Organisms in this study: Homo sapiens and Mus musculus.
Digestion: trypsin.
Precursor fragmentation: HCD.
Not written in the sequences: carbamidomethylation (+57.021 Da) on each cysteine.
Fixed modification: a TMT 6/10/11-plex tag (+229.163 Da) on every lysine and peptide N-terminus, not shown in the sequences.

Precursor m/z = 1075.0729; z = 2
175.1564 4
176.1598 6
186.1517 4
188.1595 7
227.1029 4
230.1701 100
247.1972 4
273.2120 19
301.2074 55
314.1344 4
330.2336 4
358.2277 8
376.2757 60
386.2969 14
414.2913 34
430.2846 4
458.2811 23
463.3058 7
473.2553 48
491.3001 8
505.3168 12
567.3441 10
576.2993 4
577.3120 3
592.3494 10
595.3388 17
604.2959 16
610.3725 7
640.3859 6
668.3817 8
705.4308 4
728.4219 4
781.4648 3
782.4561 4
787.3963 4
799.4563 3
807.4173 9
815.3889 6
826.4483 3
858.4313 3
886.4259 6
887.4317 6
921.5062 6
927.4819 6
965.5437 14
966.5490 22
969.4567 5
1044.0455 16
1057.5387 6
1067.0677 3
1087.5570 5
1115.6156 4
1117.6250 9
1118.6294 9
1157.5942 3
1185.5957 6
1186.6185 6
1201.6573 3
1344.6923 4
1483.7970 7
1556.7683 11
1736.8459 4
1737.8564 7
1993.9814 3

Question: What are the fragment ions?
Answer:
m/z 230.1701: intact tag
m/z 273.2120: a1
m/z 301.2074: b1
m/z 314.1344: internal PES
m/z 376.2757: y1
m/z 386.2969: a2
m/z 414.2913: b2
m/z 505.3168: y2
m/z 640.3859: b4
m/z 668.3817: y3
m/z 781.4648: y4
m/z 965.5437: y6

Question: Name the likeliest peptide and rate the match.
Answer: ALPESAEEQPSLYEK 99%
Likely also present: QDMPNAM(+15.99)PVSELTDK (2+, m/z 1075.55): b2 473.2553, y2 491.3001, y3 592.3494, b3 604.2959, y4 705.4308, b5 815.3889, b6 886.4259, y6 921.5062, y8 1117.6250